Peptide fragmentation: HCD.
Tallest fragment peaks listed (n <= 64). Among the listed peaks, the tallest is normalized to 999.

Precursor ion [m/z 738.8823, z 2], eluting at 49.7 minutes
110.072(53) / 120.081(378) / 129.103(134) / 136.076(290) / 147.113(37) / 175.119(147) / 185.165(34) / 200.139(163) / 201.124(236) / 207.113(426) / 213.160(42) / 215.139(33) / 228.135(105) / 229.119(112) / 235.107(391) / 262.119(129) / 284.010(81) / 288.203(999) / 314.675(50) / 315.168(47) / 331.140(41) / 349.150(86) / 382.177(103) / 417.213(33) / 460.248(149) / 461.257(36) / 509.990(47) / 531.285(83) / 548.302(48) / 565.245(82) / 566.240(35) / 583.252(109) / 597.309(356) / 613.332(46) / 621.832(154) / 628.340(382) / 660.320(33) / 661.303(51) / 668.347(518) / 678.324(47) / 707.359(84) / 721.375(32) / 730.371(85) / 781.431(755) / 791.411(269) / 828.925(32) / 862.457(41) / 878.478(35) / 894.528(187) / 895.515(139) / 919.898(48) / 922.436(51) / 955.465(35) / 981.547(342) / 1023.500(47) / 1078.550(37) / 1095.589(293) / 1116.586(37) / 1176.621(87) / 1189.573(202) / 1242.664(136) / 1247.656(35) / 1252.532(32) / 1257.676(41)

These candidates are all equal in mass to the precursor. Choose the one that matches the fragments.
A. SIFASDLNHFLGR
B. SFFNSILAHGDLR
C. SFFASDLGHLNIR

B - SFFNSILAHGDLR. Matching the b and y ions to the spectrum gives 2 for A, 15 for B and 9 for C.

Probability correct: 0.99
Fragment ions: 110.072 [immonium H]; 120.081 [immonium F]; 175.119 [y1]; 201.124 [int(SI)]; 207.113 [a2]; 229.119 [int(DL)]; 235.107 [b2]; 262.119 [int(FN)]; 288.203 [y2]; 315.168 [int(NSI)]; 331.140 [int(FNS-H2O)]; 349.150 [int(FNS)]; 382.177 [b3]; 460.248 [y4]; 548.302 [y10++]; 565.245 [b5-H2O]; 583.252 [b5]; 597.309 [y5]; 621.832 [y11++]; 668.347 [y6]; 678.324 [b6-H2O]; 730.371 [p-NH3++]; 781.431 [y7]; 791.411 [b7-H2O]; 981.547 [y9]; 1095.589 [y10]; 1189.573 [b11]; 1242.664 [y11]